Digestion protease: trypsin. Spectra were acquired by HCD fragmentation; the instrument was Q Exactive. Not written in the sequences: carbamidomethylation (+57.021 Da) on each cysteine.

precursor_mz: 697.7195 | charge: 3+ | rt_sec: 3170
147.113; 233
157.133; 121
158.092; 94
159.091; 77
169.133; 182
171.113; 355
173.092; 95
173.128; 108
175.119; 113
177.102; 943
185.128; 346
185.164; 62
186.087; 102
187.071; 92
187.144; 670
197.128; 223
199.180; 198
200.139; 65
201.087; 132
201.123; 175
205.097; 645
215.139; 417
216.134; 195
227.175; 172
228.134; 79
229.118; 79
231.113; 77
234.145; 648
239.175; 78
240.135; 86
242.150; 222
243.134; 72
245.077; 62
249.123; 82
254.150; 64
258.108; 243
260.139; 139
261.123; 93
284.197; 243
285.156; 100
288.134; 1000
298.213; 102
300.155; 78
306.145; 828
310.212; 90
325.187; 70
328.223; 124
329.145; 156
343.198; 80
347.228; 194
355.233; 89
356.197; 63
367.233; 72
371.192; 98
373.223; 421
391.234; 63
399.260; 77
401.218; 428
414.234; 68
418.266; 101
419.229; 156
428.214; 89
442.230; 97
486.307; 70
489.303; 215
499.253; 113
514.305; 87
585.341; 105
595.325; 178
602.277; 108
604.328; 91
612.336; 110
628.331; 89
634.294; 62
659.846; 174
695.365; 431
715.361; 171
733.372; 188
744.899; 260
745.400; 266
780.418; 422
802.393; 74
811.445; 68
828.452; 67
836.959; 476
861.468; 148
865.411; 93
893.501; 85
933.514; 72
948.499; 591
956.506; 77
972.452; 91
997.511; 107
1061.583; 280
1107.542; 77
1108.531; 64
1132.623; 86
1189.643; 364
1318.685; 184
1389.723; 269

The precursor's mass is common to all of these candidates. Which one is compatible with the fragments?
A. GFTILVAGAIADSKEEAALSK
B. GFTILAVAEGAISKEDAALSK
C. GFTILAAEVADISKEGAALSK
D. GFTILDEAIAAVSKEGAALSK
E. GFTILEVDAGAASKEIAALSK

GFTILAVAEGAISKEDAALSK, candidate B.

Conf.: 0.99
Fragment matches: 147.113: y1, 234.145: y2, 347.228: y3, 418.266: y4, 489.303: y5, 604.328: y6, 733.372: y7, 861.468: y8, 948.499: y9, 1061.583: y10, 1132.623: y11, 1189.643: y12, 595.325: y12++, 1318.685: y13, 659.846: y13++, 1389.723: y14, 695.365: y14++, 744.899: y15++, 780.418: y16++, 836.959: y17++, 893.501: y18++, 205.097: b2, 306.145: b3, 419.229: b4, 216.134: y2-H2O, 201.123: y4-NH3++, 715.361: y7-H2O, 828.452: y17-NH3++, 288.134: b3-H2O, 401.218: b4-H2O, 514.305: b5-H2O, 585.341: b6-H2O, 177.102: a2, 391.234: a4, 157.133: internal LA-CO, 171.113: internal AV, 173.092: internal AE-CO, 185.128: internal LA, 187.071: internal EG, 187.144: internal TI-CO, 197.128: internal TI-H2O, 199.180: internal IL-CO, 201.087: internal AE, 215.139: internal TI, 227.175: internal IL, 231.113: internal FT-H2O, 242.150: internal AVA, 245.077: internal ED, 249.123: internal FT, 258.108: internal AEG, 284.197: internal LAV, 298.213: internal ILA, 300.155: internal VAE, 310.212: internal TIL-H2O, 328.223: internal TIL, 329.145: internal AEGA, 343.198: internal AALS, 355.233: internal LAVA, 371.192: internal AVAE, 399.260: internal TILA, 745.400: y15++ 13C